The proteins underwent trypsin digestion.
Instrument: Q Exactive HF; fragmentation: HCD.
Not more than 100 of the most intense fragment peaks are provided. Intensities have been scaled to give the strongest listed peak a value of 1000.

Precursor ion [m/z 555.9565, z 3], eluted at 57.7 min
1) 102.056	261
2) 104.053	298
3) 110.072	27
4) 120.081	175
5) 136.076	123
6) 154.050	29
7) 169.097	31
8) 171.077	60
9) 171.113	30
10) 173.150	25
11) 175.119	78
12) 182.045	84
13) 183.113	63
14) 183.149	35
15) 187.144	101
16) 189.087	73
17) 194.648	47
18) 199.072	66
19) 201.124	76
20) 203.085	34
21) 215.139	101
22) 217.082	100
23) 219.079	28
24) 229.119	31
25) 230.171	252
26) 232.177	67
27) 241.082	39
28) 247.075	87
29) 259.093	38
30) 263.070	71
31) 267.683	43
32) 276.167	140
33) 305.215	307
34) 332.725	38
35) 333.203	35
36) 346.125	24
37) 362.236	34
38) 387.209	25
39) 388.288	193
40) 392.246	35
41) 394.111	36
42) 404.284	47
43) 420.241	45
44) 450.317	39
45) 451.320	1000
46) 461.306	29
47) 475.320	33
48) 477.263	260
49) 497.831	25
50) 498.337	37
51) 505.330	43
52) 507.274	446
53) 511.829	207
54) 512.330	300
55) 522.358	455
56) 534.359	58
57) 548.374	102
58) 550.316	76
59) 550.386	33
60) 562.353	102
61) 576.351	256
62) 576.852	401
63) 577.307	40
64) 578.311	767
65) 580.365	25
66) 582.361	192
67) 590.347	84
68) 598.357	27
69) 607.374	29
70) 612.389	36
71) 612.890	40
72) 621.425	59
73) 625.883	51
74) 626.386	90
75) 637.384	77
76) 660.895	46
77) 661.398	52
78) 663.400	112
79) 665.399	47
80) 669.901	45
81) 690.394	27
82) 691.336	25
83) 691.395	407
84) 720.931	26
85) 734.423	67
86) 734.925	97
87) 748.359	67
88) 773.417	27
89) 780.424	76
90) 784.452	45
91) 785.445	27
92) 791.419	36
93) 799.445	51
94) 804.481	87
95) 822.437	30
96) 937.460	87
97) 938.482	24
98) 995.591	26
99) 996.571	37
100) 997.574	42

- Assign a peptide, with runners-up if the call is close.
  [TMTpro]-SDAIMDM[Oxidation]MK[TMTpro]
Certainty: 90%
Could also be: [TMTpro]-SDAIMDMM[Oxidation]K[TMTpro], 5%
Same sequence; the site is what is uncertain.

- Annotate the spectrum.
  y1: 451.320
y2: 582.361
b1: 392.246
b2: 507.274
b3: 578.311
b4: 691.395
b5: 822.437
b6: 937.460
y3-64: 665.399
y4-64: 780.424
a3: 550.316
a4: 663.400
MDM[Oxidation] internal: 394.111
M immonium: 104.053
intact tag: 305.215

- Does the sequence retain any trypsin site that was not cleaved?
  None.

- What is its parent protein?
  Sterol carrier protein 2 (SCP2, Q9FMN0), residues 8 to 16.